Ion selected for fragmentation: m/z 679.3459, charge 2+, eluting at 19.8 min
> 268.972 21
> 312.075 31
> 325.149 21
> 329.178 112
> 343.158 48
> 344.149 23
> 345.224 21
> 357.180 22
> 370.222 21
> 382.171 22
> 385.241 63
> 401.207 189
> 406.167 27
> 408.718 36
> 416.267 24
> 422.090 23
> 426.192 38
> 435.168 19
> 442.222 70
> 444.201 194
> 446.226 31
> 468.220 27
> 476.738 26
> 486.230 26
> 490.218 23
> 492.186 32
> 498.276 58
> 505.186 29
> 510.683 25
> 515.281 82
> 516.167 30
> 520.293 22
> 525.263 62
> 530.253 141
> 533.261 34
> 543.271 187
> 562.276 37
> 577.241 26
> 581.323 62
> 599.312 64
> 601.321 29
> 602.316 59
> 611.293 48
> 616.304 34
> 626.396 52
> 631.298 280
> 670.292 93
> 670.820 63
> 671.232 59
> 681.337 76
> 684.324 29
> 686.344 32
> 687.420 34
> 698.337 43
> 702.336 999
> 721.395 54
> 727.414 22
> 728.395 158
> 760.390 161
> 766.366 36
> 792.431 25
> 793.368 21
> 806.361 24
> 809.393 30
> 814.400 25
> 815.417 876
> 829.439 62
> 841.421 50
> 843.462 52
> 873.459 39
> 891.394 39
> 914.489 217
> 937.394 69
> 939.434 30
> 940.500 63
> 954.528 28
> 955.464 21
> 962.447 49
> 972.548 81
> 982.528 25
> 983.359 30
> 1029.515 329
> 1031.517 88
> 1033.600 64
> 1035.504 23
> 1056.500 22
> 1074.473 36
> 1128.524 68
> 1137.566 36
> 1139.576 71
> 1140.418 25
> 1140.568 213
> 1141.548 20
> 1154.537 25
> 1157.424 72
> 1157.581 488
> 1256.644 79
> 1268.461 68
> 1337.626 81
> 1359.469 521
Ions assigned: 401.207: y3+ | 530.253: y4+ | 631.298: y5+ | 702.336: y6+ | 815.417: y7+ | 914.489: y8+ | 1029.515: y9+ | 1157.581: y10+ | 1256.644: y11+ | 329.178: b3+ | 444.201: b4+ | 543.271: b5+ | 684.324: y6-H2O+ | 343.158: y6-NH3++ | 1139.576: y10-H2O+ | 426.192: b4-H2O+ | 525.263: b5-H2O+ | 515.281: a5+ | 670.820: parent-NH3++ | 385.241: int(VIAT) | 442.222: int(VQDV)
Possible sequences: {"TVQDVIATEPER": "high, 99%"}
Modifications: none; Chemical formula: C57H96N16O22; Calculated monoisotopic mass: 1356.6885 Da; Share of listed intensity explained: 54%; Cleavages seen: 9 of 11; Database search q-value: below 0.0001; Protein: S-adenosyl-L-methionine-dependent methyltransferase (PDIGIT_LOCUS75, A0A9W4U170); Organism: Periconia digitata; Precursor neutral mass: 1356.677 Da

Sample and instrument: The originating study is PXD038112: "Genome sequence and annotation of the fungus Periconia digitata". Sample source (organism): Periconia digitata. Sample details: strain: Y3 (CNCM I-4278); material: mycelium. The enzyme used for digestion was trypsin. Source instrument: timsTOF Pro.